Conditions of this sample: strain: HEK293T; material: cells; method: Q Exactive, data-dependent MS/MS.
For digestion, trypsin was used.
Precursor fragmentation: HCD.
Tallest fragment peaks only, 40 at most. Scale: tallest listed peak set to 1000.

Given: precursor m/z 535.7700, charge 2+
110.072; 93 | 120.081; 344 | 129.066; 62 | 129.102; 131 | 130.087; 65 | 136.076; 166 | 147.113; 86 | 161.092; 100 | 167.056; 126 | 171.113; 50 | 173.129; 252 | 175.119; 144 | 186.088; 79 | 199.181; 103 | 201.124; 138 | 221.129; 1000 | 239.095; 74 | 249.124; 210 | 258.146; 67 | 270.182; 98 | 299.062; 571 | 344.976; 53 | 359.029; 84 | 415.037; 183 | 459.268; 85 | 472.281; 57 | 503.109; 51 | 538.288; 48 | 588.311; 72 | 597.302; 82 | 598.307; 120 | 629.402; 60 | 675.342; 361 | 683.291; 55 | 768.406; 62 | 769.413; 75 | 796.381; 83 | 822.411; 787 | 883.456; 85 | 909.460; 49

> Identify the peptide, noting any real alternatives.
TFFSENGLR
How sure: 0.99

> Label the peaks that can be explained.
| m/z | ion |
|---|---|
| 120.081 | immonium F |
| 171.113 | internal-GL |
| 175.119 | y(1) |
| 221.129 | a(2) |
| 249.124 | b(2) |
| 459.268 | y(4) |
| 588.311 | y(5) |
| 675.342 | y(6) |
| 822.411 | y(7) |

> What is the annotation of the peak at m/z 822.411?
At m/z 822.411 the ion is y(7), which denotes the last 7 residues (FSENGLR), charge 1+.

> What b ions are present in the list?
b2.